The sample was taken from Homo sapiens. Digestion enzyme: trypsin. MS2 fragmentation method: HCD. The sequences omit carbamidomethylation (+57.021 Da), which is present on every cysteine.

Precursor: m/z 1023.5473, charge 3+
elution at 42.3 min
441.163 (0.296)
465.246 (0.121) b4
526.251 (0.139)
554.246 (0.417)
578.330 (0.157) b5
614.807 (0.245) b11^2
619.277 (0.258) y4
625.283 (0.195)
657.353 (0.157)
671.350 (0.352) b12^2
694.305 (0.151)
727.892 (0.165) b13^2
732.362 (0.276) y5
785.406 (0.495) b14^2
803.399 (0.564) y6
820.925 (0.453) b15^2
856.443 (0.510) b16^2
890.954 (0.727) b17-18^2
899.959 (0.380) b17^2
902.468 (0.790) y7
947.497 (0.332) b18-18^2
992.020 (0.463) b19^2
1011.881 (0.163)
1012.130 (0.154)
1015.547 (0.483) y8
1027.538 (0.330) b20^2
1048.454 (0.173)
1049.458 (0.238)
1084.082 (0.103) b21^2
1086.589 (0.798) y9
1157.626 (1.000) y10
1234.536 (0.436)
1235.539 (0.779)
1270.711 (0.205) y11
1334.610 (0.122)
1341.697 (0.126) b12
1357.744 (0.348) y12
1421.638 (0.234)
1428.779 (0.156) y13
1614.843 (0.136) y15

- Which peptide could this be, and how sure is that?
  1. VDLHLLNHDGNIIDAASIAAIVALCHFR (0.99)

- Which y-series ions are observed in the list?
  y4, y5, y6, y7, y8, y9, y10, y11, y12, y13 and y15.

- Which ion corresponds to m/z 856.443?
  The ion b16^2 gives the peak at m/z 856.443; it corresponds to the first 16 residues (VDLHLLNHDGNIIDAA), charge 2+.